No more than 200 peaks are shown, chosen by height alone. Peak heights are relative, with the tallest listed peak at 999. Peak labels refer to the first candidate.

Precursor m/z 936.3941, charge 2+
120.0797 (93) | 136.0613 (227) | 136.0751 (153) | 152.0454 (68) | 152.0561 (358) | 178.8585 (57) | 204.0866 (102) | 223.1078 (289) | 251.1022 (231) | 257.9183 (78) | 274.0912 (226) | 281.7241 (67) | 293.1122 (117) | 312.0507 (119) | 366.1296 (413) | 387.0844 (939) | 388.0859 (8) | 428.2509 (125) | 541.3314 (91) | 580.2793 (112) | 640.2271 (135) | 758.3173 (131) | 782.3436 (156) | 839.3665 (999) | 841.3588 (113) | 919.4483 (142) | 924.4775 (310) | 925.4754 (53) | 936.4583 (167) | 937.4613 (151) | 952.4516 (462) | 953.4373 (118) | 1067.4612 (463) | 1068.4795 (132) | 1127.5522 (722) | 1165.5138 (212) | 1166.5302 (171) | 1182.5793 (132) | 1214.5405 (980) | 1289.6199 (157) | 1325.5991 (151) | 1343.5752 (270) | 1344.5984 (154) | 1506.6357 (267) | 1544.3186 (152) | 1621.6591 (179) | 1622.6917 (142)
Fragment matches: 580.28: y5, 782.34: y7 +SD, 839.37: y8 +G, 952.45: y9 +L, 1067.46: y10 +D, 1214.54: y11 +F, 1343.58: y12 +E, 1506.64: y13 +Y, 1621.66: y14 +D, 251.10: b2 +SY, 366.13: b3 +D, 1325.60: y12-H2O, 640.23: b5-H2O, 223.11: a2, 293.11: YE internal, 120.08: immonium F, 136.08: immonium Y
Ranking: {"SYDYEFDLGSDRNGSF": 0.99}
PTMs: none
Elemental formula: C82H110N20O31
Precursor error: +4.8 ppm
Explained intensity: 49%
From protein: A-kinase anchor protein 8 (AKAP8, O43823)
Residues: 151-166
Protein's organism: Homo sapiens
Observed mass: 1870.774 Da
Order not fixed by the main ion series: S1-Y2, S10-D11, R12-F16

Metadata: The sample analysed here came from Homo sapiens. Sample details: strain: C1R.B*35:01; material: B-lymphoblastoid cells; genotype: transfected with HLA-B*35:01; treatment: uninfected; extract: HLA class I peptides immunopurified with W6/32 antibody; fraction: pool 4. No protease was added before measurement. Acquisition instrument: Q Exactive.